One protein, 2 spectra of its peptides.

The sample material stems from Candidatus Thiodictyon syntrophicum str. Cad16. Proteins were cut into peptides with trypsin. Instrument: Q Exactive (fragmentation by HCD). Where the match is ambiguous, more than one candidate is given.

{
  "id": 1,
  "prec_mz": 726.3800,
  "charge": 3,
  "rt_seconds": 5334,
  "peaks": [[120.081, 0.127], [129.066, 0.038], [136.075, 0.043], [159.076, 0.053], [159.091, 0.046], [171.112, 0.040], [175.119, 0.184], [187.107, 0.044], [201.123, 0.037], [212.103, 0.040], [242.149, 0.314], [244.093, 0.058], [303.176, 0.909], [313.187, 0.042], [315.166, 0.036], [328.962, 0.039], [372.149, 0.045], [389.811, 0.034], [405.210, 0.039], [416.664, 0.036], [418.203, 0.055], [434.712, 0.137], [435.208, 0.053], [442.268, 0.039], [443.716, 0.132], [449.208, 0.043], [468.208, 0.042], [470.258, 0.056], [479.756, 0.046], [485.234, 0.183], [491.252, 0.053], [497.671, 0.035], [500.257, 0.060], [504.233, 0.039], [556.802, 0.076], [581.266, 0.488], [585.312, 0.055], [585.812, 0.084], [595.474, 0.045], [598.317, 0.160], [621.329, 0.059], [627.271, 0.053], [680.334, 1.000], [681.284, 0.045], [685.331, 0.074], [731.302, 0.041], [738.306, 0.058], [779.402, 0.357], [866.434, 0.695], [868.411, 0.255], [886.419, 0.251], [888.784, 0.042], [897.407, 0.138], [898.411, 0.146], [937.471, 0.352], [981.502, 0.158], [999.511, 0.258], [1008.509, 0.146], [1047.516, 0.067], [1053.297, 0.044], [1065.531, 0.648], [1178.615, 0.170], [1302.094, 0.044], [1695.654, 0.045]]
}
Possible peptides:
1. IQGGEISNSLLGAASVVYDGAR	99%
Interpreted peaks: internal GA 129.066 | imm(Y) 136.075 | internal AS 159.076 | internal LG 171.112 | y(1) 175.119 | internal SV 187.107 | internal IS 201.123 | b(2) 242.149 | internal GGE 244.093 | y(3) 303.176 | internal LGAA 313.187 | internal ISN 315.166 | internal QGGE 372.149 | y(4) 418.203 | b(5)-NH3 468.208 | b(5) 485.234 | y(5) 581.266 | b(6) 598.317 | y(6) 680.334 | y(7) 779.402 | y(8) 866.434 | b(9)-H2O 868.411 | b(9) 886.419 | y(9) 937.471 | b(10)-H2O 981.502 | b(10) 999.511 | y(10) 1008.509 | y(11)-H2O 1047.516 | y(11) 1065.531 | y(12) 1178.615

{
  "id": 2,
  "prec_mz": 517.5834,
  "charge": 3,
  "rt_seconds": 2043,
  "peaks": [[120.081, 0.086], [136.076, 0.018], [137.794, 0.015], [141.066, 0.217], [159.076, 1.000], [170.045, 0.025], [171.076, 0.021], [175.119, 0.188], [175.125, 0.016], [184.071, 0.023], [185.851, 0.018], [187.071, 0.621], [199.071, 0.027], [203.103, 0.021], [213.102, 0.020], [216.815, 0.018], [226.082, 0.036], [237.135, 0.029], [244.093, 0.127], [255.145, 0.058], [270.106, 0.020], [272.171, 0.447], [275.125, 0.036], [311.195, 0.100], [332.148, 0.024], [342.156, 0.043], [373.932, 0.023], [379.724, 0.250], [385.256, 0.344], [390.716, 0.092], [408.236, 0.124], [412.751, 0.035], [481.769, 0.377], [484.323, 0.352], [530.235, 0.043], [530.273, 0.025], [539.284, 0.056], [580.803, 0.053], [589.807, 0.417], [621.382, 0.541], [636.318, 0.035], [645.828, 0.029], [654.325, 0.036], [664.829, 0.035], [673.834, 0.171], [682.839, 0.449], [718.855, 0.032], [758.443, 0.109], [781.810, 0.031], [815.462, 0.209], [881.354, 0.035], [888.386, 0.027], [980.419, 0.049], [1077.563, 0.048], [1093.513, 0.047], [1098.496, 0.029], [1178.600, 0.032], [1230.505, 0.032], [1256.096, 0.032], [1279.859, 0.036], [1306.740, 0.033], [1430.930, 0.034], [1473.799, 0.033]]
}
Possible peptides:
1. DAGETDFGHHVLPR	99%
Interpreted peaks: imm(F) 120.081 | a(2) 159.076 | y(1) 175.119 | b(2) 187.071 | b(3)-H2O 226.082 | internal HV 237.135 | b(3) 244.093 | y(2)-NH3 255.145 | y(2) 272.171 | internal HH 275.125 | y(5) 2+ 311.195 | internal GHH 332.148 | internal FGH 342.156 | y(6) 2+ 379.724 | y(3) 385.256 | y(7) 2+ 408.236 | y(8) 2+ 481.769 | y(4) 484.323 | y(9)-H2O 2+ 530.273 | y(9) 2+ 539.284 | y(10)-H2O 2+ 580.803 | y(10) 2+ 589.807 | y(5) 621.382 | y(11) 2+ 654.325 | y(12)-H2O 2+ 673.834 | y(12) 2+ 682.839 | y(6) 758.443 | y(7) 815.462 | y(9) 1077.563 | y(10) 1178.600

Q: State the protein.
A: Glucose-1-phosphate adenylyltransferase (THSYN_28005, A0A2K8UFT3).

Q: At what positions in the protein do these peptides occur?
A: DAGETDFGHHVLPR (222-235), IQGGEISNSLLGAASVVYDGAR (308-329).

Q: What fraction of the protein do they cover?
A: The sequence coverage is 36 of 424 residues, equal to 8%.